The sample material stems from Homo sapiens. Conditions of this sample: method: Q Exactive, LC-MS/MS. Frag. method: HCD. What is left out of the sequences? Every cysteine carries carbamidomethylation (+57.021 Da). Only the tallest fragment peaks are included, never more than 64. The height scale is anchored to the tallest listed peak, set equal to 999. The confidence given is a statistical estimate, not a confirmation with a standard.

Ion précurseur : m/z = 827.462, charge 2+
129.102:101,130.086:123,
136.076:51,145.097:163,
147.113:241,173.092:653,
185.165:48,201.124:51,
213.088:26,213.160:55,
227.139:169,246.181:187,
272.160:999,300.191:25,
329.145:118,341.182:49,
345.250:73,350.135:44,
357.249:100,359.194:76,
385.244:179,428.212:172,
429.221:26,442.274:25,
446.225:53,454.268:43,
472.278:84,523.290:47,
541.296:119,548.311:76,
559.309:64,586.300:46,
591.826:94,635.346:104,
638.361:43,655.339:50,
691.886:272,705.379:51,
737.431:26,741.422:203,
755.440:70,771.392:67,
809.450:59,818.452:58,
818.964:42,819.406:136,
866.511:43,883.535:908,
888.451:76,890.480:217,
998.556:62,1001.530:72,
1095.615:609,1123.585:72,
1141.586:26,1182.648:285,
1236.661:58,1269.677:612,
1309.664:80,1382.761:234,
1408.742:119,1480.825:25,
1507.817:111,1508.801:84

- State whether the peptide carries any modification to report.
  No, none.

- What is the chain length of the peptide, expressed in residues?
  Number of residues: 16.

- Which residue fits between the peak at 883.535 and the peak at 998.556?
  Observed difference: 115.021. Matching residue: aspartate (D). Residue mass: 115.027.

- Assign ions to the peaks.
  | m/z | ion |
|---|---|
| 272.16 | b3 |
| 883.54 | y8 |
| 173.09 | b2 |
| 1269.68 | y12 |
| 1095.62 | y10 |
| 1182.65 | y11 |
| 691.89 | y13 2+ |
| 147.11 | y1 |
| 1382.76 | y13 |
| 741.42 | y14 2+ |
| 246.18 | y2 |
| 385.24 | b4 |
| 145.10 | a2 |
| 130.09 | y1-NH3 |
| 1408.74 | b14 |
| 541.30 | b6-H2O |
| 1507.82 | b15 |
| 635.35 | y12 2+ |
| 129.10 | y1-H2O |
| 357.25 | a4 |
| 591.83 | y11 2+ |
| 472.28 | b5 |
| 1309.66 | b13 |
| 548.31 | y10 2+ |
| 345.25 | y3 |
| 771.39 | b8 |
| 559.31 | b6 |
| 998.56 | y9 |
| 818.45 | precursor-H2O 2+ |
| 213.16 | int. VI |
| 201.12 | int. IS |
| 655.34 | b13 2+ |
| 185.17 | int. VI-CO |
| 638.36 | int. PVRGEV |
| 454.27 | b5-H2O |
| 866.51 | y8-NH3 |
| 213.09 | int. PD |
| 300.19 | int. VIS |
| 442.27 | y8 2+ |

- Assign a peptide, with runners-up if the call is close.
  {"TAVISSPDPVRGEVVK": "99%"}

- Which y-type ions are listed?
  y1, y2, y3, y8, y9, y10, y11, y12, y13 and y14.

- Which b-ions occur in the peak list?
  b2, b3, b4, b5, b6, b8, b13, b14 and b15.

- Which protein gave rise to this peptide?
  Acyl-coenzyme A synthetase ACSM2A, mitochondrial (ACSM2A, Q08AH3), residues 491 to 506 (not unique: other genes encoding it, 1).